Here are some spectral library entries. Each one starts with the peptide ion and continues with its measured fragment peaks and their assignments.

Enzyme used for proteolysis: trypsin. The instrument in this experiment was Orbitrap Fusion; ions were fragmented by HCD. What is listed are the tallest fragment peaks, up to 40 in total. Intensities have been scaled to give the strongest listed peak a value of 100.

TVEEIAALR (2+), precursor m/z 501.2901
pic 128.109 intensité 2
pic 129.103 intensité 4
pic 148.137 intensité 2
pic 148.159 intensité 2
pic 148.169 intensité 2
pic 157.135 intensité 2 int IA-CO
pic 173.130 intensité 100 a2
pic 175.121 intensité 7 y1
pic 185.131 intensité 4 int IA
pic 201.126 intensité 29 b2
pic 229.121 intensité 3 int VE
pic 231.100 intensité 3 int EE-CO
pic 241.084 intensité 3 int EE-H2O
pic 259.096 intensité 5 int EE
pic 288.206 intensité 4 y2
pic 330.171 intensité 3 b3
pic 354.173 intensité 3
pic 359.244 intensité 11 y3
pic 372.178 intensité 2 int EEI
pic 413.255 intensité 2 y4-NH3
pic 425.203 intensité 2
pic 430.282 intensité 26 y4
pic 459.213 intensité 2 b4
pic 484.056 intensité 2
pic 491.170 intensité 2
pic 538.957 intensité 2
pic 543.368 intensité 20 y5
pic 554.851 intensité 2
pic 568.224 intensité 2
pic 589.217 intensité 3
pic 601.372 intensité 3
pic 672.410 intensité 23 y6
pic 674.849 intensité 2
pic 691.736 intensité 2
pic 783.445 intensité 6 y7-H2O
pic 801.455 intensité 93 y7
pic 900.527 intensité 3 y8
pic 989.071 intensité 3
pic 989.293 intensité 3
pic 990.348 intensité 2
How sure: 99%

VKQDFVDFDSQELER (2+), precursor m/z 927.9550
pic 129.103 intensité 87
pic 148.156 intensité 19
pic 175.121 intensité 42 y1
pic 204.089 intensité 24
pic 228.173 intensité 32 b2
pic 244.095 intensité 20 int QD
pic 312.158 intensité 19
pic 330.170 intensité 47
pic 356.230 intensité 26 b3
pic 415.260 intensité 28
pic 443.254 intensité 33
pic 512.961 intensité 35
pic 664.624 intensité 20
pic 685.371 intensité 36
pic 761.389 intensité 64 y6
pic 805.377 intensité 24 y13-H2O^2
pic 839.419 intensité 18
pic 876.417 intensité 33 y7
pic 878.425 intensité 68 y14^2
pic 887.450 intensité 75
pic 887.952 intensité 100
pic 888.441 intensité 30
pic 918.966 intensité 28
pic 919.453 intensité 31 precursor-NH3^2
pic 1023.487 intensité 75 y8
pic 1024.476 intensité 19
pic 1094.544 intensité 19
pic 1113.568 intensité 36
pic 1114.564 intensité 39
pic 1138.514 intensité 88 y9
pic 1163.643 intensité 48
pic 1237.585 intensité 70 y10
pic 1298.679 intensité 48
pic 1384.651 intensité 41 y11
pic 1411.760 intensité 21
pic 1412.794 intensité 20
pic 1499.682 intensité 57 y12
pic 1500.652 intensité 26
pic 1610.712 intensité 22 y13-NH3
pic 1627.749 intensité 41 y13
How sure: 99%

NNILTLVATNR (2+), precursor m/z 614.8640
pic 120.082 intensité 47
pic 129.103 intensité 34
pic 130.066 intensité 16
pic 130.087 intensité 13
pic 136.077 intensité 19
pic 147.115 intensité 30
pic 148.143 intensité 40
pic 148.165 intensité 16
pic 157.135 intensité 15
pic 159.093 intensité 23
pic 171.114 intensité 16
pic 173.130 intensité 15
pic 175.121 intensité 39 y1
pic 183.151 intensité 28
pic 211.146 intensité 27
pic 212.069 intensité 24 b2-NH3
pic 229.096 intensité 73 b2
pic 242.153 intensité 17
pic 255.152 intensité 25
pic 272.179 intensité 98
pic 283.147 intensité 21
pic 300.173 intensité 21
pic 342.182 intensité 46 b3
pic 461.250 intensité 24 y4
pic 489.254 intensité 14
pic 560.322 intensité 29 y5
pic 643.323 intensité 62
pic 673.408 intensité 41 y6
pic 702.363 intensité 32
pic 774.458 intensité 42 y7
pic 817.389 intensité 23
pic 859.412 intensité 18
pic 887.542 intensité 92 y8
pic 918.501 intensité 16
pic 919.493 intensité 16
pic 930.478 intensité 100
pic 1000.607 intensité 28
pic 1017.564 intensité 15
pic 1043.533 intensité 14
pic 1169.872 intensité 13
How sure: 99%

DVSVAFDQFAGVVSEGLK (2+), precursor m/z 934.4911
pic 110.072 intensité 45
pic 120.082 intensité 85 immonium F
pic 129.103 intensité 31 y1-H2O
pic 133.088 intensité 100
pic 140.554 intensité 26
pic 147.116 intensité 33 y1
pic 159.094 intensité 34
pic 175.121 intensité 46
pic 177.116 intensité 36
pic 187.111 intensité 57 a2
pic 212.105 intensité 40
pic 215.105 intensité 36 b2
pic 239.153 intensité 30
pic 262.156 intensité 84
pic 283.180 intensité 40
pic 284.129 intensité 94 b3-H2O
pic 302.140 intensité 62 b3
pic 327.211 intensité 29
pic 341.150 intensité 31
pic 383.202 intensité 42 b4-H2O
pic 472.245 intensité 25 b5
pic 475.445 intensité 27
pic 533.298 intensité 36 y5
pic 601.305 intensité 33 b6-H2O
pic 618.302 intensité 35
pic 632.369 intensité 33 y6
pic 758.429 intensité 42
pic 788.460 intensité 49 y8
pic 804.411 intensité 40
pic 816.733 intensité 31
pic 859.495 intensité 55 y9
pic 878.603 intensité 42
pic 880.439 intensité 42
pic 902.461 intensité 33
pic 1006.579 intensité 47 y10
pic 1055.873 intensité 39
pic 1107.565 intensité 36
pic 1249.666 intensité 92 y12
pic 1396.733 intensité 67 y13
pic 1467.770 intensité 65 y14
How sure: 99%